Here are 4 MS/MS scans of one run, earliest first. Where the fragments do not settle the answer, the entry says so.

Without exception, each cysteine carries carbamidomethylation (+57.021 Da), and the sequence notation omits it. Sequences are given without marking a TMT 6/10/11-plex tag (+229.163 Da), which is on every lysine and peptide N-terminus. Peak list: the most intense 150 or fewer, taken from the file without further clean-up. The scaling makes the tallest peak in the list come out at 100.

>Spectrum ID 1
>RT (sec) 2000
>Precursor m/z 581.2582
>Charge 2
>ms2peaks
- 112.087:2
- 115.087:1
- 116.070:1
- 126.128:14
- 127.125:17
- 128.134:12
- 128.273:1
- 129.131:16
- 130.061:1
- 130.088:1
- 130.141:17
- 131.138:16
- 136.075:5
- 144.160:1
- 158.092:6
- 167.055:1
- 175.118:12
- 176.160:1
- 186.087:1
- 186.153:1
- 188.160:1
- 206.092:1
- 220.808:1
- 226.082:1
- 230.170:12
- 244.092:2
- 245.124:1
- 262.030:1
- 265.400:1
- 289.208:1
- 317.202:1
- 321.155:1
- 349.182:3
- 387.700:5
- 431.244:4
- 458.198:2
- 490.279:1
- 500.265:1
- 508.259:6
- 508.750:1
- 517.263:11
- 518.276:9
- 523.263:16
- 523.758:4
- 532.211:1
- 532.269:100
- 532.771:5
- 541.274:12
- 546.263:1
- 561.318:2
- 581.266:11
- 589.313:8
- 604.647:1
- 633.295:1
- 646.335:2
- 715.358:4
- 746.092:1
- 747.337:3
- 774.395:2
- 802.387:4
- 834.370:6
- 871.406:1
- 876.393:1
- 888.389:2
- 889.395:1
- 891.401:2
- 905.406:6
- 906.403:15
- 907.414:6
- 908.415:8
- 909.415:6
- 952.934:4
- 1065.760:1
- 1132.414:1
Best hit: SNSAGS(ph)SSR - 0.98
Chemical formula: C38[13C]4H74N14[15N]O21P; Bonds covered: 7 of 8
Fragment matches: imm R-NH3 (112.087), reporter ion (126.128), reporter ion (127.125), reporter ion (128.134), reporter ion (129.131), reporter ion (130.141), reporter ion (131.138), y1-NH3+ (158.092), y1+ (175.118), whole tag (230.170), y2-NH3+ (245.124), a1+ (289.208), b1+ (317.202), y3+ (349.182), b2+ (431.244), a3+ (490.279), b3-H2O+ (500.265), b3+ (518.276), precursor-H3PO4++ (532.269), precursor-H3PO4++ 13C (532.771), y6-H3PO4+ (546.263), a4+ (561.318), b4+ (589.313), y7-H3PO4+ (633.295), b5+ (646.335), b6-H3PO4+ (715.358), y8-H3PO4+ (747.337), b7-H3PO4+ (802.387)

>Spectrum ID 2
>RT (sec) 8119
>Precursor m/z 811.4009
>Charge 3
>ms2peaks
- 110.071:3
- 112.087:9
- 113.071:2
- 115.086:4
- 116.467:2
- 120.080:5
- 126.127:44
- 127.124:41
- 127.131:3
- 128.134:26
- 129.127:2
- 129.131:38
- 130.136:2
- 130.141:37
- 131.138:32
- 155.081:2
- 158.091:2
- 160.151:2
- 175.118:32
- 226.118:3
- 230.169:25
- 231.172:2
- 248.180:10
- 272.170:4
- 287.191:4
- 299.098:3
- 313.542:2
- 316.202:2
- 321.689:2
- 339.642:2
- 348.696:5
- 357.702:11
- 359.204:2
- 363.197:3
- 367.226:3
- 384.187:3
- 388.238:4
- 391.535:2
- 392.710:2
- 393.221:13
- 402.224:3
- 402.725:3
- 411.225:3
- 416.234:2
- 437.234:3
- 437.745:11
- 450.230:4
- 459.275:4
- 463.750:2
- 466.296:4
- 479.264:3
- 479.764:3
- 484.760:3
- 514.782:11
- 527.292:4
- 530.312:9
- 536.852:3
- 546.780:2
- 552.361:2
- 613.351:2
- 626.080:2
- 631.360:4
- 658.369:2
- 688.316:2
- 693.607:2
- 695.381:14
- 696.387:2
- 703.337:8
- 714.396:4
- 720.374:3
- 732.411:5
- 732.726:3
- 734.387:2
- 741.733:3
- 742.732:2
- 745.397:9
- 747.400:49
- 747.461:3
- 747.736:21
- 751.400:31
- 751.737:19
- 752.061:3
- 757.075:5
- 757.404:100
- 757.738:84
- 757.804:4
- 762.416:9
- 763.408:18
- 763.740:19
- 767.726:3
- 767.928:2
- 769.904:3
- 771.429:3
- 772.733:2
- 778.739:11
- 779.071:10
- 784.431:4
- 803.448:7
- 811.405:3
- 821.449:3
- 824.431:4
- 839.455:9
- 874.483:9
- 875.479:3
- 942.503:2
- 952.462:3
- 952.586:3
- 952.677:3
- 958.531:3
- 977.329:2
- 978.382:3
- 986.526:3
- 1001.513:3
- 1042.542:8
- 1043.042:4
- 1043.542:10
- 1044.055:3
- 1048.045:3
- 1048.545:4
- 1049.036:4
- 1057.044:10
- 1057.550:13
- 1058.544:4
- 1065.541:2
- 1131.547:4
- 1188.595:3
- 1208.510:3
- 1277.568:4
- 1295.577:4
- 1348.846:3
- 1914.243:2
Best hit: GTAATTAAM(ox)AAALQRPS(ph)SSSTR - 0.50; else GTAATTAAM(ox)AAALQRPSS(ph)SSTR - 0.45
Fragment matches, taking the likeliest candidate: imm R-NH3 (112.087), reporter ion (126.127), reporter ion (127.124), reporter ion (127.131), reporter ion (128.134), reporter ion (129.127), reporter ion (129.131), reporter ion (130.136), reporter ion (130.141), reporter ion (131.138), y1-NH3+ (158.091), y1+ (175.118), whole tag (230.169), whole tag 13C (231.172), b1+ (287.191), y3+ (363.197), b2+ (388.238), y4+ (450.230), b3+ (459.275), b4+ (530.312), b5-H2O+ (613.351), b5+ (631.360), y7-H3PO4+ (703.337), b6-H2O+ (714.396), b6+ (732.411), precursor-H3PO4+++ (778.739), precursor-H3PO4+++ 13C (779.071), b7+ (803.448), b8+ (874.483), b8+ 13C (875.479)

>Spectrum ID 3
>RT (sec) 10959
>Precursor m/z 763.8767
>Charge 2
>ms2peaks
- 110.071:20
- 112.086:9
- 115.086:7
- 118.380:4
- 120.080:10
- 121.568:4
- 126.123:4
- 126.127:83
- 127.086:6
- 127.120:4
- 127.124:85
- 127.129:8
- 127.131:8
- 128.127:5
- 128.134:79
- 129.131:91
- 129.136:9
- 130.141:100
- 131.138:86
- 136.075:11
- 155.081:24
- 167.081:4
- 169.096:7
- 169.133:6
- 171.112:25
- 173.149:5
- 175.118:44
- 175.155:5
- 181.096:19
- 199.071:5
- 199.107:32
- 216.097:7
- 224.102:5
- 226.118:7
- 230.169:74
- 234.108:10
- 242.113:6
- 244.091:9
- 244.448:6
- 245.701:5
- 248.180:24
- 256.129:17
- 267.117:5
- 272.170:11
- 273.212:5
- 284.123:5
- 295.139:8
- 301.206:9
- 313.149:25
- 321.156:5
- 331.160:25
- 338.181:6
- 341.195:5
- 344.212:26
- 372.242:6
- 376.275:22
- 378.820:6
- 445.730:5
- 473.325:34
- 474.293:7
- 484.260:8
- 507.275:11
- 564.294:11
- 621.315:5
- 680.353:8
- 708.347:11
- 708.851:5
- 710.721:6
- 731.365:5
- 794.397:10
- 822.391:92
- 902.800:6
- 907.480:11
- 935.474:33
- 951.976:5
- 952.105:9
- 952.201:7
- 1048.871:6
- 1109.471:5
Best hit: NYGGSNIFGGPTN - 0.99
Chemical formula: C64[13C]4H100N17[15N]O22; Bonds covered: 9 of 12
Fragment matches: imm F (120.080), reporter ion (126.123), reporter ion (126.127), reporter ion (127.120), reporter ion (127.124), reporter ion (127.129), reporter ion (127.131), reporter ion (128.127), reporter ion (128.134), reporter ion (129.131), reporter ion (129.136), reporter ion (130.141), reporter ion (131.138), imm Y (136.075), y2-H2O+ (216.097), whole tag (230.169), y2+ (234.108), int GPT (256.129), y3-H2O+ (313.149), y3+ (331.160), b1+ (344.212), b2+ (507.275), b3+ (564.294), b4+ (621.315), a5+ (680.353), b5+ (708.347), a6+ (794.397), b6+ (822.391), a7+ (907.480), b7+ (935.474)

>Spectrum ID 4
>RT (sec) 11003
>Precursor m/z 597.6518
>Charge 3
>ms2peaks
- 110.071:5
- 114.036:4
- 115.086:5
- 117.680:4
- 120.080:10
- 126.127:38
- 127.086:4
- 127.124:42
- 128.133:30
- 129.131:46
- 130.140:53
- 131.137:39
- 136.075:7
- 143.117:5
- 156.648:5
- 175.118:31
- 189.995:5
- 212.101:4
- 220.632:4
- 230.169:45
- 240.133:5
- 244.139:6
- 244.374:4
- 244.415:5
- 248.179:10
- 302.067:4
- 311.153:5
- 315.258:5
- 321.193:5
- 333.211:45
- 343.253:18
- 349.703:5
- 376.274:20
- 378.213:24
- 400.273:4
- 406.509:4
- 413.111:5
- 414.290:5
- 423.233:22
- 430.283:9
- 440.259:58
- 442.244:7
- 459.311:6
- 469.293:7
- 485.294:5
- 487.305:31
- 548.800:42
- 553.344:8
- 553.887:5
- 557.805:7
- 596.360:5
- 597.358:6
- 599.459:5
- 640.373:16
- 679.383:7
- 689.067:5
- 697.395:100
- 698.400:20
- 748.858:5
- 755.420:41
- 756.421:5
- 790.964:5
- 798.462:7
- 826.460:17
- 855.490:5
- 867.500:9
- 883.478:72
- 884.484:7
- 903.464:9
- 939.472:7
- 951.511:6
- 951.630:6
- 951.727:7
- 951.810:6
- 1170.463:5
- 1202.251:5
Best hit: LGSPGGGAGIGSIPVS(ph)R - 0.99
Chemical formula: C71[13C]4H129N21[15N]O26P; Bonds covered: 7 of 16
Fragment matches: reporter ion (126.127), reporter ion (127.124), reporter ion (128.133), reporter ion (129.131), reporter ion (130.140), reporter ion (131.137), y1+ (175.118), int PGG (212.101), y4-H3PO4++ (220.632), whole tag (230.169), y2-H3PO4+ (244.139), a1+ (315.258), b1+ (343.253), b2+ (400.273), y4-H3PO4+ (440.259), a3+ (459.311), b3-H2O+ (469.293), b3+ (487.305), y5-H3PO4+ (553.344), y6-H3PO4+ (640.373), y7-H3PO4+ (697.395), y7-H3PO4+ 13C (698.400), b7+ (755.420), b7+ 13C (756.421), a8+ (798.462), b8+ (826.460), a9+ (855.490), y9-H3PO4+ (867.500), b9+ (883.478), b9+ 13C (884.484)

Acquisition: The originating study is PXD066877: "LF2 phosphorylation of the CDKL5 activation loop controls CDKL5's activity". The sample was obtained from Chlamydomonas reinhardtii. Flagella proteins separated by SDS-PAGE, in-gel trypsin digestion, TMT 6-plex labelling, high-pH reversed-phase fractionation (8 fractions) or Fe-NTA phosphopeptide enrichment; nanoLC C18 on Q Exactive Plus or Orbitrap Fusion. Recorded for this sample: method: TMT 6-plex, Q Exactive Plus. Proteins were proteolysed with trypsin. Dissociation method: HCD.